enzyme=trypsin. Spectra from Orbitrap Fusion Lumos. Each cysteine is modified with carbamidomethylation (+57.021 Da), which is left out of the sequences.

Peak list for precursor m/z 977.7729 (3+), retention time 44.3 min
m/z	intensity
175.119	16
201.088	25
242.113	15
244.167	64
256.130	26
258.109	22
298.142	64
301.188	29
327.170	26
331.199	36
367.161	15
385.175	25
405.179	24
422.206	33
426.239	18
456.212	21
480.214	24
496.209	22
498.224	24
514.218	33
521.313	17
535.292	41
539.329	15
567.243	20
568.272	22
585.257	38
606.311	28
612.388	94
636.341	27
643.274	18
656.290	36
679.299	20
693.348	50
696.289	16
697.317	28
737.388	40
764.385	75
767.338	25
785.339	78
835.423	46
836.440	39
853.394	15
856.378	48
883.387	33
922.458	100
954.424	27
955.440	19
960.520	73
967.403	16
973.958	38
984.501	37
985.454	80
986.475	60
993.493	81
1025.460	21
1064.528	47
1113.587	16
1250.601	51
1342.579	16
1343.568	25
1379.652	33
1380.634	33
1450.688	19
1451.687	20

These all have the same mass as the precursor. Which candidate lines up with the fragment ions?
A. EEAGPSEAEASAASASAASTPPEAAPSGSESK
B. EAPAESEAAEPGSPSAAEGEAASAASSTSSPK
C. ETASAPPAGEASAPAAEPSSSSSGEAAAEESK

It is B, EAPAESEAAEPGSPSAAEGEAASAASSTSSPK.

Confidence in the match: 99%
Peak assignments:
| m/z | ion |
|---|---|
| 922.46 | y10+ |
| 993.49 | y11+ |
| 785.34 | b8+ |
| 764.39 | y8+ |
| 298.14 | b3+ |
| 244.17 | y2+ |
| 1250.60 | y14+ |
| 693.35 | y7+ |
| 856.38 | b9+ |
| 1064.53 | y12+ |
| 835.42 | y9+ |
| 585.26 | b6+ |
| 973.96 | y22++ |
| 331.20 | y3+ |
| 514.22 | internal PAESE |
| 1379.65 | y15+ |
| 606.31 | y6+ |
| 327.17 | internal PSAA |
| 256.13 | internal PSA |
| 201.09 | b2+ |
| 767.34 | b8-H2O+ |
| 385.18 | internal PAES |
| 480.21 | b5-H2O+ |
| 498.22 | b5+ |
| 258.11 | internal AEG |
| 456.21 | internal PSAAE |
| 567.24 | b6-H2O+ |
| 1451.69 | y16+ 13C |
| 1450.69 | y16+ |
| 696.29 | b7-H2O+ |
| 967.40 | b10-H2O+ |
| 853.39 | y19++ |